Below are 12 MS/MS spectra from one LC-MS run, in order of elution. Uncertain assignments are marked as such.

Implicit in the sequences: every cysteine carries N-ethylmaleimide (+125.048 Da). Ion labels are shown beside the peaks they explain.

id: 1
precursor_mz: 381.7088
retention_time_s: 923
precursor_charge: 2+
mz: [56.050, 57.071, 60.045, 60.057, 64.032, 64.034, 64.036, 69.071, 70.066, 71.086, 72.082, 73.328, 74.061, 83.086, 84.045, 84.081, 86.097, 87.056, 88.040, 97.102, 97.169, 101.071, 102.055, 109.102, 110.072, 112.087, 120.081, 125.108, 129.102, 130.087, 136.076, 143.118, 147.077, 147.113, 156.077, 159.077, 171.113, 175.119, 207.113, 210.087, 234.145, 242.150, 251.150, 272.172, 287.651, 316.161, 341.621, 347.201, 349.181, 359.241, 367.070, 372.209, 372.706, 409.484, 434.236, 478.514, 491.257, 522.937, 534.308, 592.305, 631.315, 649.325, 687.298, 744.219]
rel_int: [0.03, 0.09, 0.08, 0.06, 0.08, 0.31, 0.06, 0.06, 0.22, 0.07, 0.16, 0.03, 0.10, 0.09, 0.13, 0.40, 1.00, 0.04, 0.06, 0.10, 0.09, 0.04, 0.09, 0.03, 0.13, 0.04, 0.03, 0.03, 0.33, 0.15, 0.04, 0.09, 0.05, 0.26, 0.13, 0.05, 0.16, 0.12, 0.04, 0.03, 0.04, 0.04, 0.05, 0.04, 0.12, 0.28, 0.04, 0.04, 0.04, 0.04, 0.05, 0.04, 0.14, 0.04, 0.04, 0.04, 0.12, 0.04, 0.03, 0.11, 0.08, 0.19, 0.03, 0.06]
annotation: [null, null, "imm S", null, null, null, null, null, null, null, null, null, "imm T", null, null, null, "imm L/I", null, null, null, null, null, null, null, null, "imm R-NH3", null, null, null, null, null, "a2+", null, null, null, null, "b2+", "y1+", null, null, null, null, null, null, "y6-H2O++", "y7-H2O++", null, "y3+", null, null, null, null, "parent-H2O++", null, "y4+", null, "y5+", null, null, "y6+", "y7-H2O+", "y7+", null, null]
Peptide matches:
* LGTGSTAR, probability 0.95
Monoisotopic mass: 761.4032 Da

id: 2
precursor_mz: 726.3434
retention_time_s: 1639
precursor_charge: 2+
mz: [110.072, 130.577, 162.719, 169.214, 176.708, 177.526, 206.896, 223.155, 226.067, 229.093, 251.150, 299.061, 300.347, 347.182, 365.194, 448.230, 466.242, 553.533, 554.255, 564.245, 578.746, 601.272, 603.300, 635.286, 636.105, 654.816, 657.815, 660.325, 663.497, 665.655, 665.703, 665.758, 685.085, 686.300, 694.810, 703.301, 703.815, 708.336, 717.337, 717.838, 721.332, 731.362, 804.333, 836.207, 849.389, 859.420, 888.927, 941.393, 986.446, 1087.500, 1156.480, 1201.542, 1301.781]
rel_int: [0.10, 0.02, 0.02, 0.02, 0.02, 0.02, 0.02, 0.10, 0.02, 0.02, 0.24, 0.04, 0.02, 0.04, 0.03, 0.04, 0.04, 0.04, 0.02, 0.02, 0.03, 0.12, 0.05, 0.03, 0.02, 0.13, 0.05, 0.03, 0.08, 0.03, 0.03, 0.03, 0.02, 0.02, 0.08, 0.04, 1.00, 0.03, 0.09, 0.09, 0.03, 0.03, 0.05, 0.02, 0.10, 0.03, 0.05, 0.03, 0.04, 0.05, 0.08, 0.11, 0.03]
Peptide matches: unknown

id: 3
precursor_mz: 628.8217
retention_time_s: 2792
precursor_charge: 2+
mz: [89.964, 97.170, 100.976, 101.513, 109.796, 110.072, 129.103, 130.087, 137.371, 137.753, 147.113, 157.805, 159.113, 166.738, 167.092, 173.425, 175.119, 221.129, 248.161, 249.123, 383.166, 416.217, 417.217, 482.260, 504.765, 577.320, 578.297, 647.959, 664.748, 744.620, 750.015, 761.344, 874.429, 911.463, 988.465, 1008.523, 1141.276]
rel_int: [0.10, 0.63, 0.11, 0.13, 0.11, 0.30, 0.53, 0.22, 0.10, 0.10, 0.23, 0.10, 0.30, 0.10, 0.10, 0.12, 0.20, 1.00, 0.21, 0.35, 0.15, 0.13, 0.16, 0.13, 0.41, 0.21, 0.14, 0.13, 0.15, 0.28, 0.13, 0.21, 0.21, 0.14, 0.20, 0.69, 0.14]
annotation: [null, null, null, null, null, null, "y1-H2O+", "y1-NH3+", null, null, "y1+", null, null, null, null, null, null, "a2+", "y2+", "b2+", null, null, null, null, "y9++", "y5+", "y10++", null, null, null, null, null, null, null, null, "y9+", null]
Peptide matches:
* TFSDTKSEITK, probability 0.90
Monoisotopic mass: 1255.6296 Da
Protein match: RNA polymerase II-associated factor 1 homolog (atms, Q9VN55)

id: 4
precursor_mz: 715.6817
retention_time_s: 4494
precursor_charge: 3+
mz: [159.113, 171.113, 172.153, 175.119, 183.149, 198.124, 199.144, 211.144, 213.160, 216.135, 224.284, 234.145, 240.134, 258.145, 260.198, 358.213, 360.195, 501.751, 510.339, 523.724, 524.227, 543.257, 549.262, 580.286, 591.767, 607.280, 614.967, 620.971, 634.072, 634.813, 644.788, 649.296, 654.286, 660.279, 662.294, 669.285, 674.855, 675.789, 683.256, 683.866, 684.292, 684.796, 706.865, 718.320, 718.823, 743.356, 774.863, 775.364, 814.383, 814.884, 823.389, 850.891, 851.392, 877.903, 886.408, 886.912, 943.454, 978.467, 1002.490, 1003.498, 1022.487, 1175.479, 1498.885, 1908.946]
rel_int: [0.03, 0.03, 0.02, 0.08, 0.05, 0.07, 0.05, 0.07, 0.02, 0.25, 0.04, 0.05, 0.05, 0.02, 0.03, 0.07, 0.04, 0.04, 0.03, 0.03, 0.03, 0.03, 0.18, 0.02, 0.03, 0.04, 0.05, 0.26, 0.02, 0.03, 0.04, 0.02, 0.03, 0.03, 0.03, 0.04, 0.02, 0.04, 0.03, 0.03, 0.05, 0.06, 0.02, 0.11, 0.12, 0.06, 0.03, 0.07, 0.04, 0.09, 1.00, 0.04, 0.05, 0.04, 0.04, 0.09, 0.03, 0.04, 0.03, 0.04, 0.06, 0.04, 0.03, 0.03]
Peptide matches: unidentified

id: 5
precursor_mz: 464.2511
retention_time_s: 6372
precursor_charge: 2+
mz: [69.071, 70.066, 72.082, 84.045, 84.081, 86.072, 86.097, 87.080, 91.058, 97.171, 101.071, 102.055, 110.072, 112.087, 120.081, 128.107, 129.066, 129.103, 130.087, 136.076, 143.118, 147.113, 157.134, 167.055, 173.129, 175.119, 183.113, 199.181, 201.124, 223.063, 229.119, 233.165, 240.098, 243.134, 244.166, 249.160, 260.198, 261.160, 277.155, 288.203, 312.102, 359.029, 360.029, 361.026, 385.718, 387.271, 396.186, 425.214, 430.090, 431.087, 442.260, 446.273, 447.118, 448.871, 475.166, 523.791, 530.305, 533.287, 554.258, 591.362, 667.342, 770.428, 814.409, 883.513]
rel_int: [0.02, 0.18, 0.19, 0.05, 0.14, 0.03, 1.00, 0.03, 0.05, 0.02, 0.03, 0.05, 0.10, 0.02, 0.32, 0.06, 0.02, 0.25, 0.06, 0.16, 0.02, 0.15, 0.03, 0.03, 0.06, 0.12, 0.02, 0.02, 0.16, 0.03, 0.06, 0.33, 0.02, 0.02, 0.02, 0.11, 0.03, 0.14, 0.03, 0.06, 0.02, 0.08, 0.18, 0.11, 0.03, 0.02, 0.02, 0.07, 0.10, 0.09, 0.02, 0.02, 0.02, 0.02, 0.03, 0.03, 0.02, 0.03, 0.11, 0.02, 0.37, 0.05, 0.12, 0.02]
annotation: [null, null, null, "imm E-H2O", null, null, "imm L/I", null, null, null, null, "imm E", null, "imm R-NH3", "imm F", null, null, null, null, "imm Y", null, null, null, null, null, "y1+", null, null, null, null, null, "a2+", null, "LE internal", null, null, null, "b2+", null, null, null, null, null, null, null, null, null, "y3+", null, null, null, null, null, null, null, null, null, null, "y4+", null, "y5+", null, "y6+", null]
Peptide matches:
* IFLEYSR, probability 0.85
Monoisotopic mass: 926.4862 Da

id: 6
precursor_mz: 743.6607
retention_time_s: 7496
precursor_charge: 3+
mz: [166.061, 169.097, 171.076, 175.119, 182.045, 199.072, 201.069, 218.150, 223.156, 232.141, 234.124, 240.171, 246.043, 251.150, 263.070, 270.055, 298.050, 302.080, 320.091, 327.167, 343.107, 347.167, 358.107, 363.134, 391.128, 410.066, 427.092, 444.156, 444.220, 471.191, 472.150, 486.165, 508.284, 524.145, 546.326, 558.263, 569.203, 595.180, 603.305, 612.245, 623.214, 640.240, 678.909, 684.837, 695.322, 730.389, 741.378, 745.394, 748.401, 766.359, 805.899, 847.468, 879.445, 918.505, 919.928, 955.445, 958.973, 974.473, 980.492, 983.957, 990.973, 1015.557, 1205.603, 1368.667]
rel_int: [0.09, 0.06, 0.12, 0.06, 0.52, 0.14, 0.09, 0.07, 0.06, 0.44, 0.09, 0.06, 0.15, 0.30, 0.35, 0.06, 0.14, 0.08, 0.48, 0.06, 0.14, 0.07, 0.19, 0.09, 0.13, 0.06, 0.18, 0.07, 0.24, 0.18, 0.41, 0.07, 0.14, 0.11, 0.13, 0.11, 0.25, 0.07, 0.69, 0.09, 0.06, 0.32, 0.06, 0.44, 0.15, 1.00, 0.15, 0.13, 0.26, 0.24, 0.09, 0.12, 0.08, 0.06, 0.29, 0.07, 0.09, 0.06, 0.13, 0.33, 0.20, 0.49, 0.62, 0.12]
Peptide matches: no peptide assigned

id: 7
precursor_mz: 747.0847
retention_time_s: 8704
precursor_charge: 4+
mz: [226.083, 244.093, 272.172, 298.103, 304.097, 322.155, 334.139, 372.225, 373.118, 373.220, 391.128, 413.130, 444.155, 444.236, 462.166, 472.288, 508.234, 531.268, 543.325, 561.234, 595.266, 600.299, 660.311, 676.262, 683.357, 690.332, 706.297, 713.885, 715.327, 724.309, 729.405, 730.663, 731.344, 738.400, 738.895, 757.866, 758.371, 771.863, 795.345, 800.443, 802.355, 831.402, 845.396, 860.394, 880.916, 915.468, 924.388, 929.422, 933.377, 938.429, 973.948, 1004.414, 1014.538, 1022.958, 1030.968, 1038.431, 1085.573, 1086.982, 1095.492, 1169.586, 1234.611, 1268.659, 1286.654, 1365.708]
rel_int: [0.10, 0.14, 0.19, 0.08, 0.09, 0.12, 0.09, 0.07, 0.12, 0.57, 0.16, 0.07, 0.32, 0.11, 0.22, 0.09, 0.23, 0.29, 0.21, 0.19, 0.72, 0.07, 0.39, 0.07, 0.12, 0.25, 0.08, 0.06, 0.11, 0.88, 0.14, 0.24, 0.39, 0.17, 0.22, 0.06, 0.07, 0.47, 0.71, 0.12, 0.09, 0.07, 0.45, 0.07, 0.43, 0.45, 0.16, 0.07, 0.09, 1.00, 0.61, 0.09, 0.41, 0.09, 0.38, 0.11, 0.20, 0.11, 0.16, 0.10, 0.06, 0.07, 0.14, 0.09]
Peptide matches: unassigned

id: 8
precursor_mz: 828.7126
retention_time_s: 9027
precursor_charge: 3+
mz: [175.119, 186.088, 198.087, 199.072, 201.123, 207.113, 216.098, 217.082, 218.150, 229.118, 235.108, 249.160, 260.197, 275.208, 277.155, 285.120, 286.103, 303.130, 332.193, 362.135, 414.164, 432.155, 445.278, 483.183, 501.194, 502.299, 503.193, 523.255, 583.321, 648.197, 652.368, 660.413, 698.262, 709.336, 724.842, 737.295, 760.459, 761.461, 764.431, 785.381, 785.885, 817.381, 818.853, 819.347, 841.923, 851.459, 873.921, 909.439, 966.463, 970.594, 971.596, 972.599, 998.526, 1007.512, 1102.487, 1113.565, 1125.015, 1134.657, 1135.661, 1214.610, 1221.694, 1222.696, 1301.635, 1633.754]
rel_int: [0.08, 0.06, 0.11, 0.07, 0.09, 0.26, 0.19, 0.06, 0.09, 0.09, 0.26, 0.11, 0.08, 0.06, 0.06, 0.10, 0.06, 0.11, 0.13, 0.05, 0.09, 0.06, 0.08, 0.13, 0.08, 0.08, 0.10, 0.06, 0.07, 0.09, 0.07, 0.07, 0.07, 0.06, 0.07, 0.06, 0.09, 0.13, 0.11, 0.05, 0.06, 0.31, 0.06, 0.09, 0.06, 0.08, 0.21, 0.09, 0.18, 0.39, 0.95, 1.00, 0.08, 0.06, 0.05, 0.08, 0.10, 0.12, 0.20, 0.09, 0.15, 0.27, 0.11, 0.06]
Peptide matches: unassigned

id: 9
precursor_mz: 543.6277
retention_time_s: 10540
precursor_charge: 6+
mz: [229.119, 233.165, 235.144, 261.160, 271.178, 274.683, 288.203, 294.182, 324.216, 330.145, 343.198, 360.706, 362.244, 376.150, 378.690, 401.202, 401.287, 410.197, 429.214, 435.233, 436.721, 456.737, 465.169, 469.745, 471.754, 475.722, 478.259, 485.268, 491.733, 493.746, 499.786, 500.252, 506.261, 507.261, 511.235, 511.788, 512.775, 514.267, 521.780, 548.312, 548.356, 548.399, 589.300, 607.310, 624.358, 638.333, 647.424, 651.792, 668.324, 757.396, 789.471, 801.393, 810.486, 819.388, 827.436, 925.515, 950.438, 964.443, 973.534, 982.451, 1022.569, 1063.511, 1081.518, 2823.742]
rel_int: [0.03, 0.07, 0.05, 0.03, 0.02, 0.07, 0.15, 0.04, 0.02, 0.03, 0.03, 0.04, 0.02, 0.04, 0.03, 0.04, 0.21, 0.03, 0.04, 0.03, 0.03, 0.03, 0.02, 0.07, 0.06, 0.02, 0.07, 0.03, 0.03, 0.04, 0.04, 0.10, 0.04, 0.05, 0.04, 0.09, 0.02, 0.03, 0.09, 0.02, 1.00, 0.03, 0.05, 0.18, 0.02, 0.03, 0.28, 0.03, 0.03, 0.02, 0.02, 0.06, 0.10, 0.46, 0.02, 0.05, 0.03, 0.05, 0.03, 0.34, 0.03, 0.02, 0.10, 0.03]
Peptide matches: none found

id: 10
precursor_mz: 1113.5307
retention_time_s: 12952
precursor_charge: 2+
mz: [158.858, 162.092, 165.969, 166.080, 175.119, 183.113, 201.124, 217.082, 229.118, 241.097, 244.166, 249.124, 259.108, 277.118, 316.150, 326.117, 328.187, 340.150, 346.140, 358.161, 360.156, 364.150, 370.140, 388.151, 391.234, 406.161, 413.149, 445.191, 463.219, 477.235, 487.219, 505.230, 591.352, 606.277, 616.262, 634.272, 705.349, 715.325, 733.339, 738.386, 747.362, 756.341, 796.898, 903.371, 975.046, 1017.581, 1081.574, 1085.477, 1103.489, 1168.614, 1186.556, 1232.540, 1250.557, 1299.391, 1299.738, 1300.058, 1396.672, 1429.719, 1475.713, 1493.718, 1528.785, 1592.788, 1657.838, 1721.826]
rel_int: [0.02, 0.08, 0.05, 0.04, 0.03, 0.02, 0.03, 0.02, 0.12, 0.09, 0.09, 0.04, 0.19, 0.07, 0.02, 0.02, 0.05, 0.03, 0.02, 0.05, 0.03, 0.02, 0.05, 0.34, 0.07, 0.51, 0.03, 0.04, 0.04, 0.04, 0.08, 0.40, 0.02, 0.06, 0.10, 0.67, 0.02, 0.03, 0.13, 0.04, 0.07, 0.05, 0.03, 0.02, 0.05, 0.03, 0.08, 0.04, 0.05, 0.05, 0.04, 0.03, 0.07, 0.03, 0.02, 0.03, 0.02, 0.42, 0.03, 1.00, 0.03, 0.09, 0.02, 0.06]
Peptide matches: no confident match

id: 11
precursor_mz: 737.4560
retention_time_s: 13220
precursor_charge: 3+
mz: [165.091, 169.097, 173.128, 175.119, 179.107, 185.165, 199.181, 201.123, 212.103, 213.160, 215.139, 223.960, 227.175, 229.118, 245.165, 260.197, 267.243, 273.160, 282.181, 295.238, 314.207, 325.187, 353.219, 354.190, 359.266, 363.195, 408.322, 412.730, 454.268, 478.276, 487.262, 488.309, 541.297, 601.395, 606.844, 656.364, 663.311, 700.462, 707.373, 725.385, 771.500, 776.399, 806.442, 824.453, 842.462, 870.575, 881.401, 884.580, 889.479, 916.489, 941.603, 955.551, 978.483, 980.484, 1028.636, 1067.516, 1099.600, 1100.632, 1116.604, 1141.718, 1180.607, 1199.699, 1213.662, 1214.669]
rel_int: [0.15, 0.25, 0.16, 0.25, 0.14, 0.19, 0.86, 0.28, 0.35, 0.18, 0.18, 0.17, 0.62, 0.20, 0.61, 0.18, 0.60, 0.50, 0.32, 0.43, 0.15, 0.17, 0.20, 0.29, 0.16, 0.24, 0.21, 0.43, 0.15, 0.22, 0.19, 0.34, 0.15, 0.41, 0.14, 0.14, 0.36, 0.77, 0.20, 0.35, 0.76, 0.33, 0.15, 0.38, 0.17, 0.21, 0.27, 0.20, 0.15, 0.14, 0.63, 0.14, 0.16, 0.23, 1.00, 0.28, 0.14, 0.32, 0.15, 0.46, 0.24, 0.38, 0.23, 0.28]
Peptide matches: not identified

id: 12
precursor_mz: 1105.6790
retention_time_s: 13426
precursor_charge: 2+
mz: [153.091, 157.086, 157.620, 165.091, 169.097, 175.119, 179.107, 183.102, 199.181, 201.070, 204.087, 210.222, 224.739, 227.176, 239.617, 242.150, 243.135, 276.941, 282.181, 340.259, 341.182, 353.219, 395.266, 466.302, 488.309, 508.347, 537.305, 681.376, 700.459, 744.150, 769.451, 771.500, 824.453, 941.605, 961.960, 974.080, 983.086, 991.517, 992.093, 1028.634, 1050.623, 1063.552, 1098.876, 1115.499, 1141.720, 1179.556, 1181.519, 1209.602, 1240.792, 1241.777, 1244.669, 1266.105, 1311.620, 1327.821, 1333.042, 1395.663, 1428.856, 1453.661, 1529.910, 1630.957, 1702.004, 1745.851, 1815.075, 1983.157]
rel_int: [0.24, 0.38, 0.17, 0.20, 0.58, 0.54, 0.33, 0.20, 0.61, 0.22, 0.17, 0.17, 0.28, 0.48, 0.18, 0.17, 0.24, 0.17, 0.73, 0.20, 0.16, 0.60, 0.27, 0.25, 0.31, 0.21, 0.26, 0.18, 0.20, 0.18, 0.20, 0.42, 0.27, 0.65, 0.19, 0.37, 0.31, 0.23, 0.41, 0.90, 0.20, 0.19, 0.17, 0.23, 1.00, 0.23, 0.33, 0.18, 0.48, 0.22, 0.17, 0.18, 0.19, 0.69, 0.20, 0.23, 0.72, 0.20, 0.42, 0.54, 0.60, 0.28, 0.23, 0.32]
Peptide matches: unidentified

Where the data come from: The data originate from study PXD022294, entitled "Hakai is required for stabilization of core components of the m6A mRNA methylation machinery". Taxonomy: Drosophila melanogaster. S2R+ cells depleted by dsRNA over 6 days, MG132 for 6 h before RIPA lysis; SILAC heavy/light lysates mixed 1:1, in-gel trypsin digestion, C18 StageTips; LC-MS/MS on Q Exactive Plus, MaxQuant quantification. enzyme=trypsin. Acquisition details: instrument Q Exactive Plus, fragmentation HCD.